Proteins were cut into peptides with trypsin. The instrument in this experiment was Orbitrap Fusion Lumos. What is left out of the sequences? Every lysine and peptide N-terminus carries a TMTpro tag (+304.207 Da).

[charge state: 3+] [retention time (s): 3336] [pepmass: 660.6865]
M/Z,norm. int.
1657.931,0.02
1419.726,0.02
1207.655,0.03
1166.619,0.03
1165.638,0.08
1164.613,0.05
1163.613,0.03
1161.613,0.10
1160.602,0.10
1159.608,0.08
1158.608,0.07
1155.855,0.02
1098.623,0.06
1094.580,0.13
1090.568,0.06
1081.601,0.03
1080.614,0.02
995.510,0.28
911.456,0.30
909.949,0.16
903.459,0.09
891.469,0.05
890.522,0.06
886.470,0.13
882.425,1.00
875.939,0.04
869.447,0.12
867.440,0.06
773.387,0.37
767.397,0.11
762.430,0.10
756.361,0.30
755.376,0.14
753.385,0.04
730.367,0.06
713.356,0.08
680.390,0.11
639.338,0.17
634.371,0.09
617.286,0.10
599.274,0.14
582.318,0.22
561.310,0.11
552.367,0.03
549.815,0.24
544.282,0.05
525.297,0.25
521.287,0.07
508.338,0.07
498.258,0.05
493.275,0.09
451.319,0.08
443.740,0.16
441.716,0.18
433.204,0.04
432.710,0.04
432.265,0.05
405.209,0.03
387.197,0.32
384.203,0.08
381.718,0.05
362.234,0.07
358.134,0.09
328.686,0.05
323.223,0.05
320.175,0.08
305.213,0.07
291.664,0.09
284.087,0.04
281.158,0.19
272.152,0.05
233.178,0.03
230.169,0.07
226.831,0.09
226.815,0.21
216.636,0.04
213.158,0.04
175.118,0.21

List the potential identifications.
GYGGQDIVLPDETRR, 99%

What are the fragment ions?
y1 +R (175.118), y3 +TR (432.265), y3++ (216.636), y4 +E (561.310), y4++ (281.158), y6 +PD (773.387), y6++ (387.197), y7 +L (886.470), y7++ (443.740), y8++ +V (493.275), y9 +I (1098.623), y9++ (549.815), b1 +G (362.234), b2 +Y (525.297), b3 +G (582.318), b4 +G (639.338), b5 +Q (767.397), b6 +D (882.425), b7 +I (995.510), b8 +V (1094.580), b9 +L (1207.655), y4-NH3 (544.282), y4-H2O++ (272.152), y6-H2O (755.376), y6-NH3 (756.361), y7-NH3 (869.447), y9-H2O (1080.614), y9-NH3 (1081.601), internal-IV (213.158), internal-GGQD (358.134), internal-PDETR (599.274), tag ion (305.213)

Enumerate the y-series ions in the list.
y1, y3, y4, y6, y7, y8 and y9.

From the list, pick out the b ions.
b1, b2, b3, b4, b5, b6, b7, b8 and b9.

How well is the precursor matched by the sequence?
-1.0 ppm, based on a calculated m/z of 660.6872.